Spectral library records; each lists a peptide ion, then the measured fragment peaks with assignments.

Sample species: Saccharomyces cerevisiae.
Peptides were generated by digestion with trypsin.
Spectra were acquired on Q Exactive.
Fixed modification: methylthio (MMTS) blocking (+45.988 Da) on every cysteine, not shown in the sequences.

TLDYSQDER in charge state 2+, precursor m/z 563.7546
  84.045   93 (imm E-H2O)
  84.081   324
  86.097   1000 (imm L/I)
  101.071   147 (imm Q)
  102.055   143 (imm E)
  110.071   95
  129.102   355
  147.112   89
  175.118   119 (y_1)
  183.112   165
  187.144   850 (a_2)
  215.139   127 (b_2)
  304.160   128 (y_2)
  370.685   99
  643.313   150
  797.337   118 (y_6)
  858.068   109
  912.368   546 (y_7)
  913.359   107
Conf.: high, 99%